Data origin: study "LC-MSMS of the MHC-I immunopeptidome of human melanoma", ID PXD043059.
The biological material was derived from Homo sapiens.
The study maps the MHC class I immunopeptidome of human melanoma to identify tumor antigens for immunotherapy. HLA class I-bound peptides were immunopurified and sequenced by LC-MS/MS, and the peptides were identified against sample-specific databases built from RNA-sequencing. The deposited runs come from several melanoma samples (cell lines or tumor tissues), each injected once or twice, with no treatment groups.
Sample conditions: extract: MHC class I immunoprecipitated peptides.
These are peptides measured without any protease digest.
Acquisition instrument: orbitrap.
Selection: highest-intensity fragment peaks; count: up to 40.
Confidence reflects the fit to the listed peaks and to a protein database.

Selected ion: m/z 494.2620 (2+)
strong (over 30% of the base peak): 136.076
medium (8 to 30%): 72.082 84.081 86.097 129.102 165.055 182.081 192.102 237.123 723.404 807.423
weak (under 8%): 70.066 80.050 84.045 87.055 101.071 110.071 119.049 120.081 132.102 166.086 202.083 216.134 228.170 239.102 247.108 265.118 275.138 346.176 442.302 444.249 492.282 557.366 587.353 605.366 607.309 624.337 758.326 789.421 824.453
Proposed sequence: YTVKISNY 0.99
PTMs: none; Molecular formula: C46H70N10O14; Explained intensity: 72%; Bonds covered: 6 of 7; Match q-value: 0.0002; Source protein: Calcyclin-binding protein (CACYBP, Q9HB71); Protein positions: 71-78; Residues whose order the peaks leave open: S6-N7
Marked peaks:
72.082 imm(V)
84.081 imm(K-17)
86.097 imm(L/I)
87.055 imm(N)
136.076 imm(Y)
182.081 y(1)
202.083 SN internal
228.170 VK internal
237.123 a(2)
247.108 b(2)-18
265.118 b(2)
346.176 b(3)-18
442.302 TVKI internal
492.282 b(4)
587.353 b(5)-18
605.366 b(5)
607.309 y(5)-17
624.337 y(5)
723.404 y(6)
789.421 b(7)-17
807.423 y(7)-17
824.453 y(7)